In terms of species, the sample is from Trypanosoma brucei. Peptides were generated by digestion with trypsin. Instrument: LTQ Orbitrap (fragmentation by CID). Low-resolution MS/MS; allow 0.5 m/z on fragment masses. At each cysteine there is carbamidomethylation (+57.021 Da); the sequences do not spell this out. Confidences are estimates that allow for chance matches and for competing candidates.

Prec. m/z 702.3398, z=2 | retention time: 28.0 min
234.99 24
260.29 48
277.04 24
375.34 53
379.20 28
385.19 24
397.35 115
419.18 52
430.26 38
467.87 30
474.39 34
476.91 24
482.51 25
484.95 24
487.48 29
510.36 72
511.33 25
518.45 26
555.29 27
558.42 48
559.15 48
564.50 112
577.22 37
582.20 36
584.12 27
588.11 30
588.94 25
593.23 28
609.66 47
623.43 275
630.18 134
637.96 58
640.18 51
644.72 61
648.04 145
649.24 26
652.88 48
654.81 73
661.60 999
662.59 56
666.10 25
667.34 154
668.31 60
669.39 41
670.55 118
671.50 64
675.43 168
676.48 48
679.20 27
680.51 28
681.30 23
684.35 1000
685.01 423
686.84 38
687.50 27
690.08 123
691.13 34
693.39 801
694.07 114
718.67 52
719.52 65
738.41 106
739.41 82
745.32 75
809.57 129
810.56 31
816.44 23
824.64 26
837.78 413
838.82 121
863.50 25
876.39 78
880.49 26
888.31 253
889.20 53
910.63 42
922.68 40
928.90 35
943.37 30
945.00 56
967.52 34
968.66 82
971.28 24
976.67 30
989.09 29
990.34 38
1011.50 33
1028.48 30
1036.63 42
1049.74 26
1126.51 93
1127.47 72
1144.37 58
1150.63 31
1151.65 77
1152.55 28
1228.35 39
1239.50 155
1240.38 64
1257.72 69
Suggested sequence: EM[+15.9949]CGTADLLHLK - confident
Calculated monoisotopic mass: 1402.6585 Da | Mass error: +4.7 ppm | Bond coverage: 9 of 11 | Source protein: aspartyl aminopeptidase (Tb03.3K10.500, Q57V45) | Protein positions: 423-434 | Protein's organism: Trypanosoma brucei | Residues the ladder does not order: E1-M2, L11-K12
Peak labels:
y2	260.29
b2	277.04
y3	397.35
b3-H2O	419.18
y4	510.36
y4 M+1	511.33
y10++	564.50
b5-H2O	577.22
y5	623.43
prec-H2O++	693.39
y6	738.41
y7	809.57
y7 M+1	810.56
b8-H2O	876.39
y8	910.63
y9	967.52
b10-H2O	1126.51
b10-H2O M+1	1127.47
b10	1144.37
b11-H2O	1239.50
b11-H2O M+1	1240.38